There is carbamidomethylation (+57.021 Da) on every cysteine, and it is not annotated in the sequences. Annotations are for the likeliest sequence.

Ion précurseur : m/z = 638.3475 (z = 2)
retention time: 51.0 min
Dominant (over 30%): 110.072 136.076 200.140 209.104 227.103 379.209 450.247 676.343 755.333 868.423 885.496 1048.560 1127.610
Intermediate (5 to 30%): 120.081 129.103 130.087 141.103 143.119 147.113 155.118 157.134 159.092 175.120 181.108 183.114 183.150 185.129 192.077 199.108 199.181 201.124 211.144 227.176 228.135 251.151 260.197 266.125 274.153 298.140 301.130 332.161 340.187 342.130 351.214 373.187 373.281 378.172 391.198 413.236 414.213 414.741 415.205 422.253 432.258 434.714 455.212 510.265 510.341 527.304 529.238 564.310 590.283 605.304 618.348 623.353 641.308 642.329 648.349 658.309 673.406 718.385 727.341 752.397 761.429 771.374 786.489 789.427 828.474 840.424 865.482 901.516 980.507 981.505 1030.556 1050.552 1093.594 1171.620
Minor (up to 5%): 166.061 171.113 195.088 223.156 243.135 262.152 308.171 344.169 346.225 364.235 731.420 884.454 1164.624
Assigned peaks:
- 175.12: y1
- 262.15: y2
- 432.26: y4
- 731.42: y6
- 828.47: y7
- 414.74: y7^2
- 885.50: y8
- 1048.56: y9
- 228.14: b2
- 391.20: b3
- 1030.56: y9-H2O
- 373.19: b3-H2O
- 200.14: a2
- 136.08: immonium Y
- 159.09: immonium W
Best hit: NLYGPIWGLSR (prob. 99%)
Mods: none
Formula: C60H90N16O15
Calculated monoisotopic mass: 1274.6772 Da
Precursor error: +2.6 ppm
Explained intensity: 24%
Bond coverage: 7 of 10
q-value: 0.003
Order not fixed by the main ion series: N1-L2, I6-W7, G8-L9
Further peaks fit a co-eluting peptide: AHGLAPEIPEDLYHLIK (3+), giving y1 147.11, b2 209.10, y2 260.20, b3 266.13, y3 373.28, b4 379.21, b5 450.25, y4 510.34, y5 673.41, b7 676.34, y6 786.49, b8 789.43, y7 901.52, y9 1127.61

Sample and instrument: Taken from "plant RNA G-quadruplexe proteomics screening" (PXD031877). Sample species: Arabidopsis thaliana. Recorded for this sample: material: 7-day-old seedling lysate. Proteins were proteolysed with trypsin. Acquisition was done on Q Exactive HF-X.